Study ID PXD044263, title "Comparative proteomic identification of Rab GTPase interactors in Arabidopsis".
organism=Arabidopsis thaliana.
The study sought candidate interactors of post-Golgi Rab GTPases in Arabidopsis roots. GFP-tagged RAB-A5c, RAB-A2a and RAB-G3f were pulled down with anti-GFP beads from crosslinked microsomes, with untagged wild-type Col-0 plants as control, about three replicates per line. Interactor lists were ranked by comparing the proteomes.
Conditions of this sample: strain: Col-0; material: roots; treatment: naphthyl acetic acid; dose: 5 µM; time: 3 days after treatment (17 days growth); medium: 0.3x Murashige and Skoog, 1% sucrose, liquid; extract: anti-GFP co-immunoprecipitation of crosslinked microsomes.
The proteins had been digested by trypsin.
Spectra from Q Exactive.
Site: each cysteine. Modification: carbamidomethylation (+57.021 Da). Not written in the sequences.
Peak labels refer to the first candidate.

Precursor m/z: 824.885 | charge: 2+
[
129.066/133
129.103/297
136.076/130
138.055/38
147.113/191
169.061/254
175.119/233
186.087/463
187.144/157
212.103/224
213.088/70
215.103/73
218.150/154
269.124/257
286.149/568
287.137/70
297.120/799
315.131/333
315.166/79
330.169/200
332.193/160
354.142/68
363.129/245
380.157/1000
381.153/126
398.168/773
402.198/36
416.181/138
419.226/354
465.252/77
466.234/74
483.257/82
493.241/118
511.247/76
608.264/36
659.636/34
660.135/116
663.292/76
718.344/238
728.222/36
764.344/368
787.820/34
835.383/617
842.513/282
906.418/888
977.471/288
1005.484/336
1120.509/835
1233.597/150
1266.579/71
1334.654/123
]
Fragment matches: 147.113 (y1), 218.150 (y2), 332.193 (y3), 419.226 (y4), 663.292 (y6), 764.344 (y7), 835.383 (y8), 906.418 (y9), 1005.484 (y10), 1120.509 (y11), 1233.597 (y12), 1334.654 (y13), 315.131 (b3), 416.181 (b4), 129.103 (y1-18), 315.166 (y3-17), 402.198 (y4-17), 169.061 (b2-18), 297.120 (b3-18), 398.168 (b4-18), 511.247 (b5-18), 287.137 (a3), 186.087 (int(GQ)), 215.103 (int(DV)), 330.169 (int(TID))
Top hit: EGQTIDVAATS[+27.9949]ESNAK
Conf.: fairly high, 85%
Other contenders: none close
Modifications: formylation on S11
Elemental formula: C66H109N19O30
Monoisotopic mass: 1647.7588 Da
Explained intensity: 62%